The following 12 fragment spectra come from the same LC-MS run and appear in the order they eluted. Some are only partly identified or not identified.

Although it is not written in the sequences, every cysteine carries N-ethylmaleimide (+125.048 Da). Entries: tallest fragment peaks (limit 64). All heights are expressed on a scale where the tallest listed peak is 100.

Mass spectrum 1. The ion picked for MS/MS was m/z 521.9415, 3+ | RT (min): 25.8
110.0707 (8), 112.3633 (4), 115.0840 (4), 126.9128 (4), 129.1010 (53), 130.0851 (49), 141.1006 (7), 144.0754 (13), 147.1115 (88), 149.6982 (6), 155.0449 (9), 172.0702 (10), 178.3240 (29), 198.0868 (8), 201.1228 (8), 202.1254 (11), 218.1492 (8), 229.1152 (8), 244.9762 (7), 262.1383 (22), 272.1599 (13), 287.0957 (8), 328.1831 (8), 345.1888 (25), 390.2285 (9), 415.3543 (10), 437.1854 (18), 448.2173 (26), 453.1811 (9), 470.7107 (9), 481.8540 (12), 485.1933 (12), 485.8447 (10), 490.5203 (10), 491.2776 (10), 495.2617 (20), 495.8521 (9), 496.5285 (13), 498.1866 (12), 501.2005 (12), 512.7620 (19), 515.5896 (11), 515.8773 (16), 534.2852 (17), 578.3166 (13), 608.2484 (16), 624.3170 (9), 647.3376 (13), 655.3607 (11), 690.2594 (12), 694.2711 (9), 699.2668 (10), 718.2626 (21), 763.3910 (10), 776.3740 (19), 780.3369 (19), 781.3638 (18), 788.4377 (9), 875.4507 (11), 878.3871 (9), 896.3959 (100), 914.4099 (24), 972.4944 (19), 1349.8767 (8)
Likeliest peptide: PRSPGPPVEGSGEAVK - fairly high
Bonds covered: 6 of 15; Protein match: BY PROTMAP: gi|342320655|gb|EGU12594.1| putative ER organization and biogenesis-related protein [Rhodotorula glutinis ATCC 204091] (FGENESH: predicted gene_1.169, A0A0K3C648)
Matched peaks:
ion	m/z
y1-H2O	129.1010
y1-NH3	130.0851
y1	147.1115
b7^2+	345.1888
b5	495.2617
y7	647.3376
y8	776.3740
b8	788.4377
y9	875.4507
y10	972.4944

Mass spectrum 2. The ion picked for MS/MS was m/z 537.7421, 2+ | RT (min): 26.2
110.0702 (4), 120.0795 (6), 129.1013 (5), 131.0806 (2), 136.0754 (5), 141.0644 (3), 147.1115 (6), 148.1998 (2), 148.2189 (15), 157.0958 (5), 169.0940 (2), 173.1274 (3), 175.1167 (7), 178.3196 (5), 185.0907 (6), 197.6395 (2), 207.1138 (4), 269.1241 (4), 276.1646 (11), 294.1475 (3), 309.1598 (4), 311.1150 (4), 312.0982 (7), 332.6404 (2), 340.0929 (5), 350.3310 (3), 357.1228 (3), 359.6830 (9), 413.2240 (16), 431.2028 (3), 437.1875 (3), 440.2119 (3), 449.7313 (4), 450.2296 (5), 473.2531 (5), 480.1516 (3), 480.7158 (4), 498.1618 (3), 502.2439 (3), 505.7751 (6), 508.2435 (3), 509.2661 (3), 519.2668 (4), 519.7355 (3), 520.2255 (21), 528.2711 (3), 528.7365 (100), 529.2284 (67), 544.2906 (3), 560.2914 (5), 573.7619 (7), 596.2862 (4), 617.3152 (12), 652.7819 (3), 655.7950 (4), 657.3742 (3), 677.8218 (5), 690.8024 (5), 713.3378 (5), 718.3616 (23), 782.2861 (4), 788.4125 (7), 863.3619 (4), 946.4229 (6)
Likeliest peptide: QCTGFHTR - high
Bonds covered: 7 of 7
Matched peaks:
ion	m/z
imm. H	110.0702
imm. F	120.0795
y1	175.1167
y2	276.1646
y5^2+	309.1598
b2-NH3	340.0929
b2	357.1228
y6^2+	359.6830
y3	413.2240
b4-NH3	498.1618
prec-H2O^2+	528.7365
prec-NH3^2+	529.2284
y4	560.2914
y5	617.3152
y6	718.3616
b6-NH3	782.2861
y7	946.4229

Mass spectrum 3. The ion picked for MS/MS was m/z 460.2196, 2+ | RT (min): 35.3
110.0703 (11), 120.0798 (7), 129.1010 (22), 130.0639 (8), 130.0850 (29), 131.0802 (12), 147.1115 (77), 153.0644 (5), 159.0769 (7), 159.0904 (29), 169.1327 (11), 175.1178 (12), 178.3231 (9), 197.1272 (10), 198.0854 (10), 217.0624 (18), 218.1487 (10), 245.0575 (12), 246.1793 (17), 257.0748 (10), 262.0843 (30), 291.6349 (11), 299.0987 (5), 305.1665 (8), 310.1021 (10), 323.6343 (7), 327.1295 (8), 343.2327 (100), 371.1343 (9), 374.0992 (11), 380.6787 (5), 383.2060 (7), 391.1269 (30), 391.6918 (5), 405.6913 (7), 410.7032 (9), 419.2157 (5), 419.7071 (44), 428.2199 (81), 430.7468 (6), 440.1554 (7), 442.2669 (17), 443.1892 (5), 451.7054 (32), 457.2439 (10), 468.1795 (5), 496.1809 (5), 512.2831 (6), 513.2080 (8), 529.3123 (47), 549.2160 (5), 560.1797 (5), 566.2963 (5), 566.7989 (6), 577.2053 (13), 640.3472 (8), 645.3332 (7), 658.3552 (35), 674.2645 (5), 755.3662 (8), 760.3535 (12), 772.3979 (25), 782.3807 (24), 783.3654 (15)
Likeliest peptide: M[Oxidation]NEWPVK - high
Bonds covered: 6 of 6
Matched peaks:
ion	m/z
y1-H2O	129.1010
y1-NH3	130.0850
y1	147.1115
imm. W	159.0904
internal PV-CO	169.1327
internal PV	197.1272
b2-CH4SO	198.0854
b2-NH3	245.0575
y2	246.1793
b2	262.0843
b3-CH4SO	327.1295
y3	343.2327
b3-NH3	374.0992
internal WPV	383.2060
b3	391.1269
prec-CH4SO^2+	428.2199
prec-NH3^2+	451.7054
y4-NH3	512.2831
b4-CH4SO	513.2080
y4	529.3123
b4-NH3	560.1797
b4	577.2053
y5-H2O	640.3472
y5	658.3552
b5	674.2645
y6-NH3	755.3662
y6	772.3979

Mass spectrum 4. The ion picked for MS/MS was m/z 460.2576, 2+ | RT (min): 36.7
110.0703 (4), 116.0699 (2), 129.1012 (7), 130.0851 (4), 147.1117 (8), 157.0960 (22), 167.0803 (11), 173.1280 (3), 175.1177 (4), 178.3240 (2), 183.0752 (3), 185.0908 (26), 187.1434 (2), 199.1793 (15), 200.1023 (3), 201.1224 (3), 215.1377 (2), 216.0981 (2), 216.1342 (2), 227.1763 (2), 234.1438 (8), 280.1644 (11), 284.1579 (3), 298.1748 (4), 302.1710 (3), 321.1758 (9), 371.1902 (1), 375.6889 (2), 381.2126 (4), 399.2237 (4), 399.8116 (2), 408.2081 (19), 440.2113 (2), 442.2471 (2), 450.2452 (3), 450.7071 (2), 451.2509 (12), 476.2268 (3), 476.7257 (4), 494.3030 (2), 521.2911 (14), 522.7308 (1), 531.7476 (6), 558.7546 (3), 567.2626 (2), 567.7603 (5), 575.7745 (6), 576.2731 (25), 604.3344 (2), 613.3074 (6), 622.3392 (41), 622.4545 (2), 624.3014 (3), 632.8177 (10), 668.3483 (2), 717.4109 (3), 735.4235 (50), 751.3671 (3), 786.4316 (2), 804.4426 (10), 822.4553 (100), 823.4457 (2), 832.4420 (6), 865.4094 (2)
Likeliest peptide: AP[Oxidation]LTSISSK - medium
Matched peaks:
ion	m/z
y1-H2O	129.1012
y1-NH3	130.0851
y1	147.1117
a2	157.0960
b2-H2O	167.0803
internal SI-CO	173.1280
b2	185.0908
internal LT-CO	187.1434
internal SI	201.1224
internal LT	215.1377
y2-H2O	216.1342
y2	234.1438
b3-H2O	280.1644
internal LTS-H2O	284.1579
b3	298.1748
internal LTS	302.1710
y3	321.1758
b4-H2O	381.2126
b4	399.2237
prec-H2O^2+	451.2509
y5	521.2911
y6	622.3392
y7-H2O	717.4109
y7	735.4235

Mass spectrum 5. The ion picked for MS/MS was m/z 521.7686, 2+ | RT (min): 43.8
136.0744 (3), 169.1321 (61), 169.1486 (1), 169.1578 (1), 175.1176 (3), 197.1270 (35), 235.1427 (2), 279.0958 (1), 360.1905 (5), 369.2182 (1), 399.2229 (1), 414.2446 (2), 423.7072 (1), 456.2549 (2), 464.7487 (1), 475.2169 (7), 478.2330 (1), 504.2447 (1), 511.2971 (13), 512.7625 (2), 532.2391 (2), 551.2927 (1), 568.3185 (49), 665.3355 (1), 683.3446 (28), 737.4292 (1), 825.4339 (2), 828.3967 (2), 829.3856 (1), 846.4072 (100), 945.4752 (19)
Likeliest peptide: PVYDGPPAAR - high
Bonds covered: 7 of 9
Matched peaks:
ion	m/z
imm. Y	136.0744
a2	169.1321
y1	175.1176
b2	197.1270
internal YD	279.0958
b3	360.1905
y4	414.2446
y8^2+	423.7072
b4	475.2169
a5	504.2447
y5	511.2971
prec-H2O^2+	512.7625
b5	532.2391
y6-NH3	551.2927
y6	568.3185
y7-H2O	665.3355
y7	683.3446
y8-H2O	828.3967
y8-NH3	829.3856
y8	846.4072
y9	945.4752

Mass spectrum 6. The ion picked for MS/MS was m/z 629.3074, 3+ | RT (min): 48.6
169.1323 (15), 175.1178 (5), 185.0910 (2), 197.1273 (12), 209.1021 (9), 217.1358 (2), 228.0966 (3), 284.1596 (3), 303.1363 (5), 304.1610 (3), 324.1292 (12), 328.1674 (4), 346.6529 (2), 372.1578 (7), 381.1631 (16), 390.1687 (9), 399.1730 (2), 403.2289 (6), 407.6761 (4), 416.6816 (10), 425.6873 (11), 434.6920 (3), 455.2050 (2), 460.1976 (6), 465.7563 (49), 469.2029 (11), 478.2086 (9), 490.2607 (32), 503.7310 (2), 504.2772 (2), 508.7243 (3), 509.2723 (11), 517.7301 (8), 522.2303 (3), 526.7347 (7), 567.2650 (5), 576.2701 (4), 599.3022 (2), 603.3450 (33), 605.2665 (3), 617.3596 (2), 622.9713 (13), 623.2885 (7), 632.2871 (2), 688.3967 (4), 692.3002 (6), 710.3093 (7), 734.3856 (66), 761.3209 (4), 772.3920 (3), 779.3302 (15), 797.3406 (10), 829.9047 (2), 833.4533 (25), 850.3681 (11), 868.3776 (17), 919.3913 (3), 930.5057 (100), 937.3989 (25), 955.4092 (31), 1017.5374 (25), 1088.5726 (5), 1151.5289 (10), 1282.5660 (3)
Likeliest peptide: AHDPTTSSASPVMLSVER selected as M+1 - high
Bonds covered: 14 of 17
Matched peaks:
ion	m/z
internal PV-CO	169.1323
y1	175.1178
internal SP	185.0910
internal PV	197.1273
b2	209.1021
internal SPV	284.1596
b6-H2O^2+	303.1363
y2	304.1610
b3	324.1292
internal PVM	328.1674
b7-H2O^2+	346.6529
b8-H2O^2+	390.1687
b8^2+	399.1730
y3	403.2289
b9-H2O^2+	425.6873
b9^2+	434.6920
y8^2+	465.7563
b10-H2O^2+	469.2029
b10^2+	478.2086
y4	490.2607
y9^2+	509.2723
b11-H2O^2+	517.7301
b5	522.2303
b11^2+	526.7347
b12-H2O^2+	567.2650
b12^2+	576.2701
y5	603.3450
b6-H2O	605.2665
prec-H2O^3+	622.9713
b7-H2O	692.3002
b7	710.3093
y6	734.3856
y15-H2O^2+	772.3920
b8-H2O	779.3302
b8	797.3406
y16-H2O^2+	829.9047
y7	833.4533
b9-H2O	850.3681
b9	868.3776
y8	930.5057
b10-H2O	937.3989
b10	955.4092
y9	1017.5374
y10	1088.5726
b12	1151.5289
b13	1282.5660

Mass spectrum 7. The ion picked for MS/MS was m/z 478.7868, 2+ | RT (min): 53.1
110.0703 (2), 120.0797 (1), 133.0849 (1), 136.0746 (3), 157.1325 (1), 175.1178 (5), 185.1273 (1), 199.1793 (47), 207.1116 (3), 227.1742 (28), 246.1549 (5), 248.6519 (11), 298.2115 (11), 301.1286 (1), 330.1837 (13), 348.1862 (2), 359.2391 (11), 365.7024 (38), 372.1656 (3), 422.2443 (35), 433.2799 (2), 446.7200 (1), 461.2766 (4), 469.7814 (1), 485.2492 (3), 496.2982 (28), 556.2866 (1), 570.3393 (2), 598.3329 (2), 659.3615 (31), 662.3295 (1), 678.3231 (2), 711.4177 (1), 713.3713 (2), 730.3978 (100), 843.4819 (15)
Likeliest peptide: LLAYHLAR - high
Bonds covered: 7 of 7
Matched peaks:
ion	m/z
imm. H	110.0703
imm. Y	136.0746
internal LA-CO	157.1325
y1	175.1178
internal LA	185.1273
a2	199.1793
b2	227.1742
y2	246.1549
y4^2+	248.6519
b3	298.2115
internal YH	301.1286
y5^2+	330.1837
y3	359.2391
y6^2+	365.7024
internal AYH	372.1656
y7^2+	422.2443
a4	433.2799
b4	461.2766
prec-H2O^2+	469.7814
internal LAYH	485.2492
y4	496.2982
a5	570.3393
b5	598.3329
y5	659.3615
b6	711.4177
y6-NH3	713.3713
y6	730.3978
y7	843.4819

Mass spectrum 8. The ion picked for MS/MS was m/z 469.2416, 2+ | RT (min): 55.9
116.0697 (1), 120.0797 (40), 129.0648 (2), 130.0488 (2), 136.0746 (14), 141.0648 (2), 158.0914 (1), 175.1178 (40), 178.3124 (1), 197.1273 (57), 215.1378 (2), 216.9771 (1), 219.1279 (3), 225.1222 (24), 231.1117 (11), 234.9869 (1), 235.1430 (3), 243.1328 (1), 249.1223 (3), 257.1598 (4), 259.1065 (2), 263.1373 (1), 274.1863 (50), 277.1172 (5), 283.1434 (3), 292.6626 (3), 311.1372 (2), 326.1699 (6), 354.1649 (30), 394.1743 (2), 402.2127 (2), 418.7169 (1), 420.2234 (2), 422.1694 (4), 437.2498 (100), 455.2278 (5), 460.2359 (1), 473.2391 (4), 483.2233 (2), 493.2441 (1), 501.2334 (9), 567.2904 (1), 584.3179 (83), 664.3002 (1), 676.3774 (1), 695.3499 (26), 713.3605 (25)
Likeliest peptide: E[Dehydrated]LEFYVR - low or ELE[Dehydrated]FYVR - low
The doubt is over which residue is modified.
Matched peaks under the best match:
ion	m/z
imm. F	120.0797
imm. Y	136.0746
y1-NH3	158.0914
y1	175.1178
a2	197.1273
internal LE-CO	215.1378
b2	225.1222
internal YV-CO	235.1430
internal LE	243.1328
internal EF-CO	249.1223
y2-NH3	257.1598
internal EF-H2O	259.1065
internal YV	263.1373
y2	274.1863
internal EF	277.1172
internal FY-CO	283.1434
y4^2+	292.6626
internal FY	311.1372
a3	326.1699
b3	354.1649
y3-NH3	420.2234
y3	437.2498
prec-H2O^2+	460.2359
a4	473.2391
b4-H2O	483.2233
b4	501.2334
y4-NH3	567.2904
y4	584.3179
b5	664.3002
y5-H2O	695.3499
y5	713.3605

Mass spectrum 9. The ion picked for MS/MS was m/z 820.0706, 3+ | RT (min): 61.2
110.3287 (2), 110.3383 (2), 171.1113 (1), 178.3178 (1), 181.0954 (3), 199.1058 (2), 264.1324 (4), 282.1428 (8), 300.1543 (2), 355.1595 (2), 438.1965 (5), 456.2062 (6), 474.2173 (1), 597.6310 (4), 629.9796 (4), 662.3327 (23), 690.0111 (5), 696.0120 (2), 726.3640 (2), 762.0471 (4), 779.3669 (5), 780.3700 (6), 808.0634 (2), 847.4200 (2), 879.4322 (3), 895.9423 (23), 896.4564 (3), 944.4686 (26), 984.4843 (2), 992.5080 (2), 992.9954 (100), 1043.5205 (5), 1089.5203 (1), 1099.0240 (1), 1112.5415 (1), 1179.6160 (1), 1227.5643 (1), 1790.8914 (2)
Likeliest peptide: SSPTTPPPPIQQDTDAVHEWVR - fairly high
Bonds covered: 10 of 21
Matched peaks:
ion	m/z
internal AV	171.1113
internal PT-H2O	181.0954
internal PT	199.1058
internal PTT-H2O	282.1428
internal PTT	300.1543
b4-H2O	355.1595
b5-H2O	456.2062
b5	474.2173
y5	726.3640
y20^3+	762.0471
y14^2+	847.4200
y7-NH3	879.4322
y15^2+	895.9423
y7	896.4564
y16^2+	944.4686
y17-NH3^2+	984.4843
y17^2+	992.9954
y18^2+	1043.5205
y9	1112.5415
y10	1227.5643
y15	1790.8914

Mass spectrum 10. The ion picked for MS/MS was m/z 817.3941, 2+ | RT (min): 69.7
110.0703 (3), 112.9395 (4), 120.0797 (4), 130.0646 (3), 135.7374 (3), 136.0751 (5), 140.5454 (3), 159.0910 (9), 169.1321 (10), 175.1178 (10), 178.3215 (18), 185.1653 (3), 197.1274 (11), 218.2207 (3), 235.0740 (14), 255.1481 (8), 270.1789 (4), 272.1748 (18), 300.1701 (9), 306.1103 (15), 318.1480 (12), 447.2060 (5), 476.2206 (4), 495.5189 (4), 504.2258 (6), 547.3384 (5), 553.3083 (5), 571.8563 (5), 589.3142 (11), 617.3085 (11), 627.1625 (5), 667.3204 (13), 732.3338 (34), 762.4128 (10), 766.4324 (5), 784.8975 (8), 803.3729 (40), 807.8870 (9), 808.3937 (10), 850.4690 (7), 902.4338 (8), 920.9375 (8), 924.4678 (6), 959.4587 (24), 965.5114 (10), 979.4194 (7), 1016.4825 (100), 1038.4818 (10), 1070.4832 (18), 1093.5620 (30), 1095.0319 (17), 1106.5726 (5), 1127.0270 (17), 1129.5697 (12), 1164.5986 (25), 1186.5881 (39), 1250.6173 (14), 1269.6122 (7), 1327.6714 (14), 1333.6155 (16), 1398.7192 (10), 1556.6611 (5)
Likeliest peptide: WLM[Oxidation]GLGGVAPEEMAR selected as M+1 - high
Bonds covered: 9 of 14
Matched peaks:
ion	m/z
imm. W	159.0910
y1	175.1178
a2	272.1748
b2	300.1701
internal LM[Oxidation]G	318.1480
b3	447.2060
b4	504.2258
b5-CH4SO	553.3083
a5	589.3142
b5	617.3085
y13^2+	667.3204
y6	732.3338
prec-CH4SO^2+	784.8975
y7	803.3729
prec-H2O^2+	807.8870
prec-NH3^2+	808.3937
y8	902.4338
y9	959.4587
y10	1016.4825
y11	1129.5697
y12	1186.5881
y13	1333.6155

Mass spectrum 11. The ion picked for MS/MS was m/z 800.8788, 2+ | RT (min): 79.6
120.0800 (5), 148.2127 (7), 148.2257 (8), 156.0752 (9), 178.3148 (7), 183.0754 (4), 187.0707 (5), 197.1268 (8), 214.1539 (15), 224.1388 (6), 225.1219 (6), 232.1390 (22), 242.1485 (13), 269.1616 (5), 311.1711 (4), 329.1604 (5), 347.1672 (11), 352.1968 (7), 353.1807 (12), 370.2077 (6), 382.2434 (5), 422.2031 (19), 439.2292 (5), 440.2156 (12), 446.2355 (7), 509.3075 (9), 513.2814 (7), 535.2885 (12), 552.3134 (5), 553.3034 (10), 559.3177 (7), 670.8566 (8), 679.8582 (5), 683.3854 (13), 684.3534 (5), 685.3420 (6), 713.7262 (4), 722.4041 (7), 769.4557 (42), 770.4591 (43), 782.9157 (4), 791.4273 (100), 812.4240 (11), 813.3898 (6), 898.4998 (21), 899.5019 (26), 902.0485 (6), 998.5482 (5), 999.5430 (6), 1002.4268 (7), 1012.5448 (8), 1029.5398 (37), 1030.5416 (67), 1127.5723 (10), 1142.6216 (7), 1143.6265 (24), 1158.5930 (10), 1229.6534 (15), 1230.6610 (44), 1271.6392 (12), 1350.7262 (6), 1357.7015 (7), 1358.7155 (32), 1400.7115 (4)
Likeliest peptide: EAEGSDSLEGIMLLH - fairly high
Bonds covered: 9 of 14
Matched peaks:
ion	m/z
y1	156.0752
b2-H2O	183.0754
y2	269.1616
y3	382.2434
y4	513.2814
y6	683.3854
y7	812.4240
y9	1012.5448
y10	1127.5723
y12	1271.6392

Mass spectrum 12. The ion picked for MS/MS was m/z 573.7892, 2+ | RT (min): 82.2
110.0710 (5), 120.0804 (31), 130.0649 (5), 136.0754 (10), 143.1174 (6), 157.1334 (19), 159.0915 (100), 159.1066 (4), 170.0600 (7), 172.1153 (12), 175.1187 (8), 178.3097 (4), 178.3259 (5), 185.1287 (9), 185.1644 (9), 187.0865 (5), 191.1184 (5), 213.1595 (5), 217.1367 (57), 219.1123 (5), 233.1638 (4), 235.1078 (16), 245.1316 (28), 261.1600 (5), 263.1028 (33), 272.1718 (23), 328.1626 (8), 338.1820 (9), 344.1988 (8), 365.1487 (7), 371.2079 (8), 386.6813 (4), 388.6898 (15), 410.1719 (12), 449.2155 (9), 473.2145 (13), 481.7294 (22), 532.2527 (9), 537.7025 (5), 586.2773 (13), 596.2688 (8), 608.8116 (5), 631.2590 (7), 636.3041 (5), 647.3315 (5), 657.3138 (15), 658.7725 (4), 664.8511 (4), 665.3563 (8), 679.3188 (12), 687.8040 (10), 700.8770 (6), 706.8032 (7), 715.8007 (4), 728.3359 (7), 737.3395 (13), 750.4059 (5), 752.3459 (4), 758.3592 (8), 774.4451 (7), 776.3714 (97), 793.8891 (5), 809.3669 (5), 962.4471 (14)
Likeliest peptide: ALWPFGFHAT - high
Bonds covered: 5 of 9
Matched peaks:
ion	m/z
imm. H	110.0710
imm. F	120.0804
a2	157.1334
imm. W	159.0915
b2	185.1287
y3	328.1626
b3	371.2079
y7^2+	388.6898
internal PFGF	449.2155
y8^2+	481.7294
y5	532.2527
internal PFGFH	586.2773
internal PFGFHA	657.3138
y6	679.3188
y7-H2O	758.3592
y7	776.3714
y8	962.4471

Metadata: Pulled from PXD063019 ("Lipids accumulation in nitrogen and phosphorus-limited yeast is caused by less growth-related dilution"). Organisms in this study: Yarrowia lipolytica and Rhodotorula toruloides. Sample details: strain: IFO0880; material: cells; method: label-free data-dependent acquisition, Orbitrap Fusion Lumos. The protease here was trypsin. Fragmentation was carried out by HCD.